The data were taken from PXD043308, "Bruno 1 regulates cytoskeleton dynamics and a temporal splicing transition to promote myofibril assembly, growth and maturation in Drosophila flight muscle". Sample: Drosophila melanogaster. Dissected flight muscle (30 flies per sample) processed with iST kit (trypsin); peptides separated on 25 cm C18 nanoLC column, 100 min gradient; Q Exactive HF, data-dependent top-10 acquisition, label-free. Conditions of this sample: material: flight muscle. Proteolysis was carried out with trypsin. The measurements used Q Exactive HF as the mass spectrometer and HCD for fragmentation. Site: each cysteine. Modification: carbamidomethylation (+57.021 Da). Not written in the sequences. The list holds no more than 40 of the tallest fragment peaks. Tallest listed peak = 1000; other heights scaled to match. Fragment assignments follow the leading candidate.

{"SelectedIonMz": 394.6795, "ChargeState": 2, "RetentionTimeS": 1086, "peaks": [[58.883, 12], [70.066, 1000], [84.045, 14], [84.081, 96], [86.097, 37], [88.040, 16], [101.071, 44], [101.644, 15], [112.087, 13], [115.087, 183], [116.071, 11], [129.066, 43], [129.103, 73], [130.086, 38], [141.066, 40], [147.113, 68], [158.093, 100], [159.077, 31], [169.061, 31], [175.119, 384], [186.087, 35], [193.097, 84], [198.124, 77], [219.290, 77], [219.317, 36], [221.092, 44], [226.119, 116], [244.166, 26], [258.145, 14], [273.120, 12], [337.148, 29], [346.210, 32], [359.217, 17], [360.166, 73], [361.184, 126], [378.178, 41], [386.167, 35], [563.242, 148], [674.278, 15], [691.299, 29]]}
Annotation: {"immonium P": 70.07, "immonium Q-NH3": 84.05, "immonium D": 88.04, "immonium Q": 101.07, "immonium R-NH3": 112.09, "y1-NH3": 158.09, "y1": 175.12, "a2": 198.12, "b2": 226.12, "y2-NH3": 273.12, "y6-H2O^2": 337.15, "y3": 361.18, "precursor-NH3^2": 386.17, "y5": 563.24, "y6-NH3": 674.28, "y6": 691.30}
Proposed sequence: PQSDADR, 95%
Chemical formula: C30H49N11O14 | Mass error: -2.0 ppm | Cleavages seen: 4 of 6 | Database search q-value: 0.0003 | Protein: Glycogen phosphorylase (Glyp, Q9XTL9) | Species: Drosophila melanogaster | Order taken from the database: S3-D4, A5-D6